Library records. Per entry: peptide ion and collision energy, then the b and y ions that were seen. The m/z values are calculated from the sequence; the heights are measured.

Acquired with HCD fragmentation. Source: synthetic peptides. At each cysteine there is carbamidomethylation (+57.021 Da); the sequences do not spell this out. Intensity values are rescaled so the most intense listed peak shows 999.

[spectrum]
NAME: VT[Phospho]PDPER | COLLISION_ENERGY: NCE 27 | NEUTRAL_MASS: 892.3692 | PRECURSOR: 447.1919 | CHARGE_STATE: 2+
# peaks
175.119, 50 "y1"
281.090, 360 "b2"
307.151, 310 "y5++"
397.658, 30 "y6++"
401.214, 579 "y3"
493.169, 10 "b4"
516.241, 140 "y4"
613.294, 999 "y5"
794.308, 40 "y6"

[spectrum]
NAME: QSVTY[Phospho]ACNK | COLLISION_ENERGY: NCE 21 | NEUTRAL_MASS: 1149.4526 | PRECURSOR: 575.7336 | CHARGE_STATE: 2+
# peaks
147.113, 100 "y1"
216.098, 190 "b2"
261.156, 70 "y2"
315.166, 140 "b3"
418.654, 999 "y6++"
421.186, 150 "y3"
468.188, 330 "y7++"
492.223, 559 "y4"
735.253, 529 "y5"
836.301, 809 "y6"
935.369, 280 "y7"
1004.354, 30 "b8"
1022.401, 80 "y8"

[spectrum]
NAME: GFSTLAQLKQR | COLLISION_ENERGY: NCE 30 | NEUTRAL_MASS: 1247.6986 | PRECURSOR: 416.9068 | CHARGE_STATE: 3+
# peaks
175.119, 380 "y1"
205.097, 350 "b2"
216.140, 20 "y3++"
292.129, 50 "b3"
303.178, 300 "y2"
336.711, 140 "y5++"
372.230, 749 "y6++"
428.772, 859 "y7++"
431.272, 460 "y3"
479.296, 330 "y8++"
522.812, 899 "y9++"
544.357, 609 "y4"
672.415, 629 "y5"
705.357, 20 "b7"
743.452, 999 "y6"
856.536, 270 "y7"

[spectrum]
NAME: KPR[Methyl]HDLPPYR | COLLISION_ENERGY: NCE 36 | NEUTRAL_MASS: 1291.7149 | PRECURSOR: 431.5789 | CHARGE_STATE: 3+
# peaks
175.119, 450 "y1"
218.121, 30 "y3++"
226.155, 20 "b2"
266.648, 260 "y4++"
267.169, 30 "b4++"
324.682, 210 "b5++"
338.182, 80 "y2"
381.224, 100 "b6++"
396.272, 20 "b3"
429.751, 20 "b7++"
435.235, 799 "y3"
449.233, 50 "y7++"
532.288, 999 "y4"
534.291, 40 "y8++"
582.817, 709 "y9++"
645.372, 420 "y5"
648.358, 330 "b5"
760.399, 90 "y6"
761.442, 80 "b6"
897.458, 90 "y7"

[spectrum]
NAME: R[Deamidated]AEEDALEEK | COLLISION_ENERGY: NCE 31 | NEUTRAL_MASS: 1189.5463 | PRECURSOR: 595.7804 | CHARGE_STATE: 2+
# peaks
147.113, 220 "y1"
229.130, 110 "b2"
276.155, 440 "y2"
358.172, 40 "b3"
405.198, 400 "y3"
481.719, 40 "y8++"
517.238, 80 "y9++"
518.282, 390 "y4"
589.319, 450 "y5"
704.346, 749 "y6"
833.389, 999 "y7"
962.431, 959 "y8"
1033.468, 390 "y9"
1044.448, 10 "b9"

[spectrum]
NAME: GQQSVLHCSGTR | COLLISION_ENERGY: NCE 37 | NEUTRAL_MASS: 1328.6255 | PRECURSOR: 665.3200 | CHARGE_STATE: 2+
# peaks
175.119, 160 "y1"
186.087, 470 "b2"
314.146, 130 "b3"
333.188, 80 "y3"
359.158, 200 "y6++"
401.178, 90 "b4"
415.701, 60 "y7++"
420.220, 190 "y4"
500.246, 20 "b5"
508.751, 80 "y9++"
572.780, 30 "y10++"
580.251, 609 "y5"
717.310, 999 "y6"
750.389, 30 "b7"
830.394, 909 "y7"
929.462, 330 "y8"
1016.494, 609 "y9"
1144.553, 330 "y10"

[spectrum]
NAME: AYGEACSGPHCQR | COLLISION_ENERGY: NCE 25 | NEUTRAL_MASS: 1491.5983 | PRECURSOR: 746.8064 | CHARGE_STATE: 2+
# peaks
175.119, 70 "y1"
235.108, 130 "b2"
292.129, 100 "b3"
303.178, 140 "y2"
463.208, 270 "y3"
536.724, 260 "y9++"
601.245, 100 "y10++"
629.756, 999 "y11++"
697.320, 150 "y5"
711.288, 300 "y12++"
754.341, 360 "y6"
841.373, 410 "y7"
1001.404, 440 "y8"
1030.405, 260 "b10"
1072.441, 290 "y9"
1258.505, 260 "y11"

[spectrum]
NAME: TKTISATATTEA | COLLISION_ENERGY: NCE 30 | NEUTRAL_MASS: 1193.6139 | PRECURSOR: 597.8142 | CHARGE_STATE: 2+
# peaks
219.098, 870 "y2"
230.150, 999 "b2"
320.145, 999 "y3"
331.198, 419 "b3"
352.203, 129 "b7++"
421.193, 354 "y4"
438.245, 161 "b9++"
444.282, 741 "b4"
531.314, 226 "b5"
593.278, 193 "y6"
602.351, 709 "b6"
703.398, 709 "b7"
774.436, 902 "b8"
875.483, 902 "b9"
976.531, 709 "b10"
1105.573, 161 "b11"

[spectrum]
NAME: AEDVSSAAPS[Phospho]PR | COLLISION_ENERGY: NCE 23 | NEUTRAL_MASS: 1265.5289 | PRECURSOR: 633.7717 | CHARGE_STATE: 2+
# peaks
201.087, 160 "b2"
272.172, 110 "y2"
316.114, 500 "b3"
415.182, 310 "b4"
439.170, 40 "y3"
502.214, 150 "b5"
533.732, 70 "y10++"
536.223, 689 "y4"
589.246, 50 "b6"
598.253, 40 "y11++"
607.260, 440 "y5"
660.284, 150 "b7"
678.297, 250 "y6"
731.321, 230 "b8"
765.329, 400 "y7"
852.361, 999 "y8"
951.430, 160 "y9"
1066.456, 220 "y10"

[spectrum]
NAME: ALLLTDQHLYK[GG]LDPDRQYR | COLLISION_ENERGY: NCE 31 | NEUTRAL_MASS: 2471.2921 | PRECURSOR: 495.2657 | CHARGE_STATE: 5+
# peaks
175.119, 40 "y1"
185.128, 200 "b2"
298.213, 60 "b3"
311.675, 90 "y4++"
369.188, 20 "y5++"
417.714, 999 "y6++"
475.228, 40 "y7++"
527.611, 20 "y11+++"
531.770, 60 "y8++"
573.297, 90 "y12+++"
615.983, 60 "y13+++"
622.342, 30 "y4"
652.839, 70 "y9++"
654.326, 120 "y14+++"
688.008, 639 "y15+++"
725.703, 170 "y16+++"
734.371, 180 "y10++"
790.913, 210 "y11++"
834.422, 30 "y6"
859.442, 120 "y12++"
980.985, 30 "y14++"